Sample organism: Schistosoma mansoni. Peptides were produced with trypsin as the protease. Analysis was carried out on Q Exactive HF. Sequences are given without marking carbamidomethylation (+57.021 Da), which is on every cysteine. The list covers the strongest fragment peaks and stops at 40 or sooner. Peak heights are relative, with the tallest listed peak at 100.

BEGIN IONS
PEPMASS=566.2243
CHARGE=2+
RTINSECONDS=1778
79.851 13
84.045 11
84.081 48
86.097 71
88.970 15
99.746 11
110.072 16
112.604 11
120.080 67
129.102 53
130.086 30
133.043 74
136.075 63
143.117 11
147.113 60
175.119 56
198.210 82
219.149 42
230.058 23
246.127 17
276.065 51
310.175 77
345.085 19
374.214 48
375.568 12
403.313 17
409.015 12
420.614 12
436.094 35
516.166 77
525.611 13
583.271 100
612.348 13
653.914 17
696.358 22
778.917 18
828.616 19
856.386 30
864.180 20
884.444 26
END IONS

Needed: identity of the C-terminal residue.
Lysine, symbol K.

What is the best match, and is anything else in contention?
CDCLGTDYK
Confidence in the match: 99%

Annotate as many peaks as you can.
583.271 y5; 310.175 y2; 133.043 a1; 86.097 imm L/I; 136.075 imm Y; 147.113 y1; 129.102 y1-H2O; 276.065 b2; 84.081 imm K-NH3; 436.094 b3; 130.086 y1-NH3; 856.386 y7; 696.358 y6